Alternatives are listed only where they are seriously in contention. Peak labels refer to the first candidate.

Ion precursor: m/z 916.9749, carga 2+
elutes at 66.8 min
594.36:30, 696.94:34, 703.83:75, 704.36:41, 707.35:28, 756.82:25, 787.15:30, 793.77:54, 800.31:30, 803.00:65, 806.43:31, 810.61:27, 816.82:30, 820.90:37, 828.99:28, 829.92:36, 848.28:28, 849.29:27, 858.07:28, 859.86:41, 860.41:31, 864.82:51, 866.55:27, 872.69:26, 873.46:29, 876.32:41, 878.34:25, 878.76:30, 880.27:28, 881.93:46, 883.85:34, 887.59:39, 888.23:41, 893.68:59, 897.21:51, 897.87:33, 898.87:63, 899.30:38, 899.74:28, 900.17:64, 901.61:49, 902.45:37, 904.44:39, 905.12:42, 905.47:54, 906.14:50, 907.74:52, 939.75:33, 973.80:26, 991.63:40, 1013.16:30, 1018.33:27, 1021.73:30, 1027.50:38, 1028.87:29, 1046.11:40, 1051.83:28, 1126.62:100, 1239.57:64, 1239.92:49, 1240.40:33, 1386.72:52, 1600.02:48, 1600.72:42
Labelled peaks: 594.36 is y5, 707.35 is y6, 806.43 is y7, 1027.50 is b9, 1126.62 is b10, 1239.57 is b11, 1386.72 is b12, 1600.02 is b14
ID: [Gln->pyro-Glu]-QLSDELRSDVIFNVSK
Assignment confidence: fairly confident, 90%
Formula: C80H129N21O28
Precursor mass error: +2.0 ppm
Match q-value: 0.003
From protein: 1-deoxy-D-xylulose-5-phosphate synthase, chloroplastic (DXS, Q38854)
Position in protein: 96-111
Species: Arabidopsis thaliana
Precursor neutral mass: 1831.935 Da
Residues whose order the peaks leave open: Q1-D9, N13-V14, S15-K16

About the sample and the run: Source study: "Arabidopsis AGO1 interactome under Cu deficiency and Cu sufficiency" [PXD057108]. The sample was sourced from Arabidopsis thaliana. The sample: strain: Col-0; material: seedlings; time: 12 days growth; extract: Strep-Tactin affinity purification of TST-AGO1 complexes. The digest was prepared with trypsin. The peptide ions were fragmented by CID; the mass spectrometer was Orbitrap Fusion. Fragment tolerance: 0.5 m/z.